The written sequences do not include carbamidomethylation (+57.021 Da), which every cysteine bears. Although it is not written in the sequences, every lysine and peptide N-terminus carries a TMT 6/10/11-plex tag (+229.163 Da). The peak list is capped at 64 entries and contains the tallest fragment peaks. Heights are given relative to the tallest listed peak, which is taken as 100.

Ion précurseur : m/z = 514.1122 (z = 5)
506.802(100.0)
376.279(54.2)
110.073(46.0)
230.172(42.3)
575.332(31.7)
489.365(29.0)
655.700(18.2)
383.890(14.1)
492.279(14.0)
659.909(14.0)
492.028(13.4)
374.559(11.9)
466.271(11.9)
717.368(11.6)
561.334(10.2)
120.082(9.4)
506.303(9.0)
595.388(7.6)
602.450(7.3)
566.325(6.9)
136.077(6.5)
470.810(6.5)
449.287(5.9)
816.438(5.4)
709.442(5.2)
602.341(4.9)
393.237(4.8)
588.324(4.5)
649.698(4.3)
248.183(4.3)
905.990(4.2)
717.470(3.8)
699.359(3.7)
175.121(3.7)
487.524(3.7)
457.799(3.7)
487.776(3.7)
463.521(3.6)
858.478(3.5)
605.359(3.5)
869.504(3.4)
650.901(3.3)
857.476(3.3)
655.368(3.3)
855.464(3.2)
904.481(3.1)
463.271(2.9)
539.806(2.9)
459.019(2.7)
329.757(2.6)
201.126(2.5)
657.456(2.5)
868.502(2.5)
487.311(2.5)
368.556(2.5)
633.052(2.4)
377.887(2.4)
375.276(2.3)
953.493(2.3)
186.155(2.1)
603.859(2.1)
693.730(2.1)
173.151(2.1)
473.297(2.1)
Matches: {"YFKDHVEKDDIIK": "99%"}
Modifications: only the fixed ones; Explained intensity: 70%; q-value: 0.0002; Protein: Kelch-like protein 41 (Klhl41, A2AUC9); Residues: 231-243; Observed mass: 2565.525 Da; Stretches of unproven order: F2-K3, K8-D10
Matched peaks: [(110.07, "imm H"), (120.08, "imm F"), (136.08, "imm Y"), (230.17, "intact tag"), (376.28, "y1"), (383.89, "b5^3"), (393.24, "b1"), (449.29, "b3^2"), (473.30, "y8^3"), (487.31, "int(EK)"), (489.37, "y2"), (506.80, "b4^2"), (566.33, "b5-H2O^2"), (575.33, "b5^2"), (588.32, "int(KDD)"), (595.39, "y6^2"), (602.34, "int(EKD)"), (602.45, "y3"), (650.90, "y7-H2O^2"), (655.70, "b10^3"), (659.91, "y7^2"), (709.44, "y8^2"), (717.37, "int(EKDD)")]

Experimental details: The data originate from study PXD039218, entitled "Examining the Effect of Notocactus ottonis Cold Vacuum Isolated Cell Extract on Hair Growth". The sample: organism: Mus musculus; material: skin; treatment: vehicle (propylene glycol, ethanol, water); time: 1 week; fraction: 4. Proteins were digested with trypsin. Acquisition details: instrument Q Exactive, fragmentation HCD.